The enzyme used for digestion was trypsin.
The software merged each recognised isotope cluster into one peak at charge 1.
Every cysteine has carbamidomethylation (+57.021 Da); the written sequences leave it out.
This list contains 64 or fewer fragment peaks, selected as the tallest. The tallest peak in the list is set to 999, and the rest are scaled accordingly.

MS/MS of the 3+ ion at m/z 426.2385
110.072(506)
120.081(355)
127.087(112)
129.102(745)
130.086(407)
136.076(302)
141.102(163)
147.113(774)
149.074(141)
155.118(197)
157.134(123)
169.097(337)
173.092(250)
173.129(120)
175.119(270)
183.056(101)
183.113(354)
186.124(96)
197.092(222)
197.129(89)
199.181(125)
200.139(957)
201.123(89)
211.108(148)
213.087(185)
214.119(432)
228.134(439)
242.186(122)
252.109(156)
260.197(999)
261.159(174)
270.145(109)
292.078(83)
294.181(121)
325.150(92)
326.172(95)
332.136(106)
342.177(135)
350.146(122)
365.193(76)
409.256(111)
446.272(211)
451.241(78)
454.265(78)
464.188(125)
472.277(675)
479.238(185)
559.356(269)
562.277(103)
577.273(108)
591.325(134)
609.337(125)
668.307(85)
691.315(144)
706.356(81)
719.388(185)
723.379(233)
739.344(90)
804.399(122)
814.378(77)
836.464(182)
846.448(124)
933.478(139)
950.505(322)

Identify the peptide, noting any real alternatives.
1) VNININHPDIK	0.99

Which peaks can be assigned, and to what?
* 110.072 = immonium H
* 129.102 = y1-H2O
* 130.086 = y1-NH3
* 147.113 = y1
* 186.124 = a2
* 197.092 = b2-NH3
* 214.119 = b2
* 242.186 = y2-H2O
* 260.197 = y2
* 326.172 = internal PDI
* 342.177 = internal NIN
* 350.146 = internal HPD
* 365.193 = internal INH
* 454.265 = y4-H2O
* 464.188 = internal NHPD
* 472.277 = y4
* 479.238 = internal NINH
* 591.325 = y5-H2O
* 609.337 = y5
* 706.356 = y6-NH3
* 723.379 = y6
* 836.464 = y7
* 933.478 = y8-NH3
* 950.505 = y8

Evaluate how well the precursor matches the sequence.
Using the theoretical m/z of 426.2385, one obtains an error of +0.1 ppm.

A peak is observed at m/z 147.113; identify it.
Peak at m/z 147.113, assigned y1: the last residue (K), charge 1+.

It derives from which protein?
Transient receptor potential cation channel protein painless (LOC118267414, A0A9R0D1Z4, Spodoptera frugiperda), residues 378 to 388 (not unique: other genes encoding it, 1).

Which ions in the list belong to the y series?
y1, y2, y4, y5, y6, y7 and y8.